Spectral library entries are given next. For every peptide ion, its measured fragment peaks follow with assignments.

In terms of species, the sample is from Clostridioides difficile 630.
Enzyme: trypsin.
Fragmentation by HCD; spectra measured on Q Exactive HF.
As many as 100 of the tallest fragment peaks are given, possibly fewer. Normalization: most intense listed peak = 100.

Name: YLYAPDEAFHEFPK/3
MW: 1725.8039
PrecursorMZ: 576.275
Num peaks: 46
110.0720 1 imm(H)
119.0498 5
120.0810 6 imm(F)
129.1027 5 y1-H2O
136.0759 100 imm(Y)
141.1029 2
147.1130 4 y1
185.0921 5 internal-PD-CO
207.1132 14 internal-YA-CO
210.3307 5
213.0872 9 internal-PD
226.1552 4 y2-H2O
235.1081 4 internal-YA
244.1662 16 y2
249.1600 49 a2
277.1543 14 b2
342.1302 6 internal-PDE
391.2332 6 y3
413.1668 6 internal-APDE
440.2200 1 b3
485.2165 1 internal-EAFH
493.7399 1 y8-H2O++
502.2620 1 y4-H2O
502.7456 1 y8++
520.2784 4 y4
532.2353 1
560.2559 4 y9++
561.2457 1 internal-FHEF
599.7797 3 y10-H2O++
608.7860 26 y10++
632.2861 1
644.3094 5 y11++
657.3366 7 y5
669.2983 1
697.2974 4 internal-PDEAFH
729.2863 1
761.3240 3
804.3986 7 y6
826.3350 6
875.4402 8 y7
945.4093 1
973.4031 11
1004.4827 7 y8
1044.4432 1
1119.5151 8 y9
1216.5745 8 y10
P(correct): 99%

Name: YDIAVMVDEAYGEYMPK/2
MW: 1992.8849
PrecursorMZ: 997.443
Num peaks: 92
110.0707 9
120.0807 17
129.1025 74 y1-H2O
133.0435 7
136.0758 91 imm(Y)
143.1180 13
147.1127 16 y1
157.0970 18
159.0922 11
171.1129 32
175.1183 11
183.1492 12
185.0908 8
185.1282 17
197.1292 12
201.1230 12
203.1209 14
207.1123 8
211.1438 13
215.1380 10
217.6290 7
219.1520 9
229.0937 8
229.1190 10
231.1154 10
233.1635 7
240.1352 27
244.1656 76 y2
245.1290 9
251.1016 8 a2
258.1453 10
279.0975 61 b2
298.1772 13
300.1551 47 internal-DIA
302.1534 8 internal-AVM
305.9682 28
306.0086 13
312.4357 8
316.1136 8 internal-DEA
323.1725 79
341.1826 100
350.1348 41 internal-YGE
359.1924 13
360.1975 31
375.2059 15 y3
378.1641 11
387.1670 15
392.1812 79 b3
399.2242 39 internal-DIAV
413.1746 8
434.9341 8
435.2259 8 a4
449.2016 29
454.2674 73
463.2188 42 b4
472.2765 31
497.9079 9
538.2706 14 y4
546.3315 9
562.2887 16 b5
572.3552 9
580.2413 10
607.3006 8
619.3467 14
637.2570 8
656.2640 9
674.2709 29
693.3184 9 b6
721.2950 11
724.3381 36 y6
810.3907 8
828.3005 10
871.5034 90
887.4006 28 y7
942.5375 31
958.4282 18 y8
959.3707 8
1073.5642 10
1074.5642 13
1087.4764 18 y9
1088.5076 9
1202.5010 63 y10
1205.5215 10
1301.5638 44 y11
1365.6818 39
1432.6154 82 y12
1531.7031 10
1556.7897 12
1557.7672 10
1602.7424 8
1634.3470 9
1679.3137 10
P(correct): 90%

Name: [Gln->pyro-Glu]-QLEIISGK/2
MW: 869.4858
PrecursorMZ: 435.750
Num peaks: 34
102.0558 21 imm(E)
102.6830 3
110.0721 5
120.0812 13
129.0660 5
129.1021 31 y1-H2O
130.0864 15 y1-NH3
147.1126 25 y1
169.0980 4
173.1288 5
175.1191 16
186.1235 6 y2-H2O
187.1074 5 y2-NH3
196.0689 4
197.1287 81 a2
202.5016 3
204.1337 34 y2
211.8464 13
215.1395 5
225.1237 19 b2
233.1654 4
243.1371 4
260.1982 4
273.1555 5 y3-H2O
290.1323 4
291.1662 100 y3
326.1717 4 a3
354.1660 26 b3
404.2501 66 y4
517.3360 22 y5
628.3685 8 y6-H2O
646.3789 6 y6
770.3882 4
889.0814 4
P(correct): 99%

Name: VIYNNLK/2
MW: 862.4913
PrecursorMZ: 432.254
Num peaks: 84
106.8877 1
110.0718 10
112.1121 1
114.7604 1
120.0816 10
129.1025 21 y1-H2O
129.1124 2
130.0652 2
130.0867 13 y1-NH3
131.0812 2
136.0760 24 imm(Y)
147.1131 18 y1
157.1337 16
158.0921 2
173.1281 6
175.1190 11
182.3886 1
183.1491 6
185.1281 8
185.1652 100 a2
186.0880 2
186.1257 1
189.0868 1
197.1283 2
199.1796 1
200.1393 8 internal-NL-CO
201.1227 2
207.1132 3
208.9543 5
210.9504 9
213.1600 13 b2
228.1341 3 internal-NL
229.0935 6 internal-NN
249.1597 2
260.1967 9 y2
272.1351 3
278.1137 33 internal-YN
289.1619 2
299.1719 6
305.1803 2
305.9864 6
325.1483 2
342.1769 7 internal-NNL
347.1365 2
357.2138 9 y3-NH3
360.0281 2
361.0243 2
362.0269 8
374.2395 12 y3
375.1294 6
382.2187 2
392.1562 31 internal-YNN
397.2163 2
401.4865 2
418.1737 2
435.1974 2
443.1951 2
444.2607 2
452.2263 12
454.2327 1
460.2211 2
471.2585 3 y4-NH3
477.2485 7
488.2841 18 y4
505.2408 9 internal-IYNN
531.3303 2
559.3427 3
565.3062 8
572.9520 2
575.2904 2
616.3062 2
634.3236 11 y5-NH3
651.2209 2
651.3466 90 y5
651.4424 2
651.6122 2
654.2830 5
658.3792 2
662.3242 7
679.3522 26
727.4120 2
733.3657 3
750.3885 20
764.4311 23 y6
P(correct): 99%

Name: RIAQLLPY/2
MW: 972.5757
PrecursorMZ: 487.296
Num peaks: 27
110.0718 3
115.3160 2
120.0811 9
128.3929 2
129.1024 9
136.0751 3 imm(Y)
161.6246 2
169.1336 2
182.0805 3 y1
183.1504 2
194.0398 2
197.1281 2
198.7332 2
229.1941 2
233.1283 2
251.0689 10
279.1341 100 y2
305.9745 12
323.2018 2
469.2952 18 b4
554.3782 31 a5
565.3486 3 b5-NH3
581.3900 4
582.3755 51 b5
650.4368 3
667.4614 78 a6
695.4606 64 b6
P(correct): 98%